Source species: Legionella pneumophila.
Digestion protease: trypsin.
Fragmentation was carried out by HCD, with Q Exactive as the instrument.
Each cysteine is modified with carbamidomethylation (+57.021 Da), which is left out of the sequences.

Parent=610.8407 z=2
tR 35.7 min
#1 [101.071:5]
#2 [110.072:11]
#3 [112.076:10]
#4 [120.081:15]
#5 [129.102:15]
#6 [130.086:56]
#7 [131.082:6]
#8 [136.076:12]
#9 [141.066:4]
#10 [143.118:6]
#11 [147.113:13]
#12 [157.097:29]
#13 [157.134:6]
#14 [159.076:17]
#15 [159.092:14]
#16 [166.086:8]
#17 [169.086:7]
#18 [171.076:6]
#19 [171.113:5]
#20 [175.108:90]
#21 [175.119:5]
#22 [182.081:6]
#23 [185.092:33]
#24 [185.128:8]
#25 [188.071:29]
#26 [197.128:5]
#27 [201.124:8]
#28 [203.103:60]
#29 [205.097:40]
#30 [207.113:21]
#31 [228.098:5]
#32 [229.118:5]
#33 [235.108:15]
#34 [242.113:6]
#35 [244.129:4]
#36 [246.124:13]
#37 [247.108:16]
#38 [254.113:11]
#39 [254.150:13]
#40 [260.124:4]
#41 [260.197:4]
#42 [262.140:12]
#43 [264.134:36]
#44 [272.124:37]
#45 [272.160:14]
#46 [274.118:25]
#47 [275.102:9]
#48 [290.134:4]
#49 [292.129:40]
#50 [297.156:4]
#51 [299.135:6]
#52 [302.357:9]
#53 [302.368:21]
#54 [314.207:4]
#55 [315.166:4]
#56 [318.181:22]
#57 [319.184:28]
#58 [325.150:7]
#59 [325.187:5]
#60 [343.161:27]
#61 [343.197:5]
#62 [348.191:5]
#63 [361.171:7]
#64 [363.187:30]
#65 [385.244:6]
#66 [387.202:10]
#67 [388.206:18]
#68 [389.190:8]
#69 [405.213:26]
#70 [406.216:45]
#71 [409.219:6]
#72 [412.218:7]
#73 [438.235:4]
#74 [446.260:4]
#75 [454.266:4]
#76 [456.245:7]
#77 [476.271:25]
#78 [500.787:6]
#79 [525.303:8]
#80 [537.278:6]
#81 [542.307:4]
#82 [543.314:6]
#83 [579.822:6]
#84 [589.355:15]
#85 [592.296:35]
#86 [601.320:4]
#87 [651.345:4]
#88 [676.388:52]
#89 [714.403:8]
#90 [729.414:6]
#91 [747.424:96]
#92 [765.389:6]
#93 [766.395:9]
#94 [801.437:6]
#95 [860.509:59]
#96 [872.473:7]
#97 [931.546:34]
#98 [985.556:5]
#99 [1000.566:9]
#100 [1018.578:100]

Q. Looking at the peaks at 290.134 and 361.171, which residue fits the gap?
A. The gap is 71.037, which matches alanine (A), residue mass 71.037.

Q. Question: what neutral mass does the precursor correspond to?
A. 1219.667 Da, which is the difference m/z − 1.00728 multiplied by 2.

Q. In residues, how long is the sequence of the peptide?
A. The peptide has 12 residues.

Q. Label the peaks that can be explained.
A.
m/z 129.102: y1-H2O
m/z 130.086: y1-NH3
m/z 131.082: internal-SA-CO
m/z 141.066: internal-SA-H2O
m/z 147.113: y1
m/z 157.134: internal-AL-CO
m/z 159.076: internal-SA
m/z 175.108: a2
m/z 185.092: b2-H2O
m/z 185.128: internal-AL
m/z 201.124: internal-SL
m/z 203.103: b2
m/z 242.113: internal-TSA-H2O
m/z 244.129: y2-H2O
m/z 254.150: internal-SAL-H2O
m/z 260.124: internal-TSA
m/z 262.140: y2
m/z 272.124: b3-H2O
m/z 272.160: internal-SAL
m/z 290.134: b3
m/z 314.207: internal-SLL
m/z 343.161: b4-H2O
m/z 343.197: internal-SALA
m/z 361.171: b4
m/z 363.187: y3
m/z 385.244: internal-LASL
m/z 456.245: b5-H2O
m/z 476.271: y4
m/z 500.787: y10-H2O 2+
m/z 589.355: y5
m/z 676.388: y6
m/z 729.414: y7-H2O
m/z 747.424: y7
m/z 860.509: y8
m/z 931.546: y9
m/z 1000.566: y10-H2O
m/z 1018.578: y10

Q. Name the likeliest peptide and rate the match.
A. TTSALASLLTDK
Chance of being right: 0.99
Probable second peptide in the scan: LTEHVALGAGLDLQYAR/3 at m/z 609.66, with y1 175.119, y3 409.219, y4 537.278, b6 651.345, y6 765.389